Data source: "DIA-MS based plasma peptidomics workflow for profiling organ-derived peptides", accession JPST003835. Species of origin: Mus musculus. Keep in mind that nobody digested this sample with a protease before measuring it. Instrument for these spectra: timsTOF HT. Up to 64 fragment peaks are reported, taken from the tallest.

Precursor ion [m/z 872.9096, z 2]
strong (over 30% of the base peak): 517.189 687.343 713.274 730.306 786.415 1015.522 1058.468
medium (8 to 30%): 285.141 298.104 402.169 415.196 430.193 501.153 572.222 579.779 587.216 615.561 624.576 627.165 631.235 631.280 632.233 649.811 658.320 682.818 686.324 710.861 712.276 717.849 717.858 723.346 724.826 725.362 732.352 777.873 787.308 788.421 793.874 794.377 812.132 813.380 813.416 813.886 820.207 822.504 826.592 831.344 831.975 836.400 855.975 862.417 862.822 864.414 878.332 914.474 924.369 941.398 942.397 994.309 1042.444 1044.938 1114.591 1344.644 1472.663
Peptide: SANEDNVTQVRTFYT
Certainty: firm, 98%
Alternative assignments: n/a
Modified residues: none
Chemical formula: C74H113N21O28
Error: -1.0 ppm
Intensity explained: 55%
Cleavages seen: 10 of 14
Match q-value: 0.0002
Protein: Catalase (Cat, P24270)
Residues: 434-448
Taxon: Mus musculus
Observed mass: 1743.805 Da
Residues whose order the peaks leave open: S1-A2, N3-E4, R11-T12, F13-Y14
What each peak is:
mz,ion
402.17,b4
430.19,y3
517.19,b5
631.24,b6
649.81,b12-NH3(2+)
658.32,b12(2+)
687.34,y5
712.28,b7-H2O
713.27,b7-NH3
723.35,b13-NH3(2+)
730.31,b7
786.42,y6
793.87,y13(2+)
813.38,b14(2+)
813.89,b14(2+)+i
831.34,b8
864.41,parent-NH3(2+)
914.47,y7
941.40,b9-H2O
942.40,b9-NH3
1015.52,y8
1058.47,b10
1114.59,y9